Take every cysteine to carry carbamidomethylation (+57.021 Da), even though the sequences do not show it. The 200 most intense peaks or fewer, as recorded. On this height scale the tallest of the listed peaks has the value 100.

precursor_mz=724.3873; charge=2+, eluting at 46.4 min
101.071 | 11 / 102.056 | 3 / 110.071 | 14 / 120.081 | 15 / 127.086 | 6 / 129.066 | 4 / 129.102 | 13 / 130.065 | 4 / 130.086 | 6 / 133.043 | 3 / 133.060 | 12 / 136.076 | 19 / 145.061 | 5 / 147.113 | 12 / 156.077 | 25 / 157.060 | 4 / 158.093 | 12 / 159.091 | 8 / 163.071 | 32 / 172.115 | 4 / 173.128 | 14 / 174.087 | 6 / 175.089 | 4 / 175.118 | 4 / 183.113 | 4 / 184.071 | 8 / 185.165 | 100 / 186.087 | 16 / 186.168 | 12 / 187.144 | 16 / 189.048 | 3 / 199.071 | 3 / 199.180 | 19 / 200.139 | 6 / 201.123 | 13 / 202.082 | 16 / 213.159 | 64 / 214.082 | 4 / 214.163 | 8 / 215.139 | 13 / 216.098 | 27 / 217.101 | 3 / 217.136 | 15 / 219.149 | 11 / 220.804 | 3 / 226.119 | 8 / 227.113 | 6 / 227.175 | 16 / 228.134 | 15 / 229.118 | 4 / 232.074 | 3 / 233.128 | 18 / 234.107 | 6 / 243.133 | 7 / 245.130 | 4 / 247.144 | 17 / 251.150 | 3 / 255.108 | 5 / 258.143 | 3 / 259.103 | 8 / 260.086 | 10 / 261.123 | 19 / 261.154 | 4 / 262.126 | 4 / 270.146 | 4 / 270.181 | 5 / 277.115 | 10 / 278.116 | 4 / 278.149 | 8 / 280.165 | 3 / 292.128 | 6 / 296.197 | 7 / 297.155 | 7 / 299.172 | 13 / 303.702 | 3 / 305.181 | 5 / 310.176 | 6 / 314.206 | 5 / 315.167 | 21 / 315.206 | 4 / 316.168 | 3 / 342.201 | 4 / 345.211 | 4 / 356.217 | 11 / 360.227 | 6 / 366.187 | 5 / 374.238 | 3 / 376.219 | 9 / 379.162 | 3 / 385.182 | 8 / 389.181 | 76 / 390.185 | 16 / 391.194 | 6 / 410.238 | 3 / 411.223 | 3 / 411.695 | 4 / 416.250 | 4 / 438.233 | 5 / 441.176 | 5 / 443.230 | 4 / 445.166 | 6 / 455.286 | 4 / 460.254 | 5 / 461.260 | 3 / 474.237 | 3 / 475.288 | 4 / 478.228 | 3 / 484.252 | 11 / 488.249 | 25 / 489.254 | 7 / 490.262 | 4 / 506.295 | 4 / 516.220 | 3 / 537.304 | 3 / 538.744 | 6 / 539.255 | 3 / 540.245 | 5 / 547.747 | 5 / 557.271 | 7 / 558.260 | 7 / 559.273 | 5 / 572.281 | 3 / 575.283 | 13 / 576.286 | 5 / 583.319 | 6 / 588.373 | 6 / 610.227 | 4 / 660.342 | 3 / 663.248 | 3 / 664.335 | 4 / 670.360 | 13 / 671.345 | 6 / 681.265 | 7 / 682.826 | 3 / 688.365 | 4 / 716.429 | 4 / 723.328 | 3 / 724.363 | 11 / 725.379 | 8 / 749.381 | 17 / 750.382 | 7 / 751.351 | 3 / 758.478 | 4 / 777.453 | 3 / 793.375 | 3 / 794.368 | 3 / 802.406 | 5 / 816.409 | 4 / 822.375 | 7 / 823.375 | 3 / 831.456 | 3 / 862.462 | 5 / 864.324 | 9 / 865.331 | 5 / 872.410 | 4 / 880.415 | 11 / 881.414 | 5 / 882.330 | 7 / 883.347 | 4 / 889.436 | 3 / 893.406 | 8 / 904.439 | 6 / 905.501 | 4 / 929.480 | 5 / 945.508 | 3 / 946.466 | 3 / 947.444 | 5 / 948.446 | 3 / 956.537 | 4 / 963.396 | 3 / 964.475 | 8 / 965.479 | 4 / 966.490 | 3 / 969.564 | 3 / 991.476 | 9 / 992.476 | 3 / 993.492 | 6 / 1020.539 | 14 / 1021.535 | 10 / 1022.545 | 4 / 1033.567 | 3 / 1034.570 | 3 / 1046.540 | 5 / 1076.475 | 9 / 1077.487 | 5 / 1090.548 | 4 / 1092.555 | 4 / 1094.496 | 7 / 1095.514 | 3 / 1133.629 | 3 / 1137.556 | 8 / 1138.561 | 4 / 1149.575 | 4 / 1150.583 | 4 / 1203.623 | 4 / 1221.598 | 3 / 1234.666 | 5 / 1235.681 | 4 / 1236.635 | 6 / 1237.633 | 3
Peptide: LLEVLSEAM(+15.99)GLEK (very likely, 90%)
Modifications: oxidation on M9
Molecular formula: C63H110N14O22S
Monoisotopic mass: 1446.7640 Da
Mass error: -2.7 ppm
Cleavages seen: 7 of 12
Neutral mass: 1446.760 Da
Stretches of unproven order: A8-E12
Peak assignments: 102.056 immonium E, 129.102 y1-H2O, 130.086 y1-NH3, 147.113 y1, 199.180 a2, 227.175 b2, 258.143 y2-H2O, 356.217 b3, 455.286 b4, 488.249 y9-H2O++, 575.283 y5-H2O, 576.286 y5-H2O 13C, 664.335 y6, 793.375 y7, 816.409 y8-CH4SO, 880.415 y8, 881.414 y8 13C, 993.492 y9, 1092.555 y10, 1221.598 y11
Likely co-fragmented peptide: VITLDM(+15.99)GLLVAGTK (2+), giving 213.159 b2, 305.181 y3, 314.206 b3, 376.219 y4, 475.288 y5, 588.373 y6, 758.478 y8, 1020.539 y10, 1133.629 y11, 1234.666 y12

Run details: The analysed material came from Arabidopsis thaliana. Recorded for this sample: material: anthers; time: flower stage 12-15; genotype: wild type; extract: anti-FLAG immunoprecipitation. Protease for the digest: trypsin. The fragmentation method was HCD, and the measurements were made on LTQ.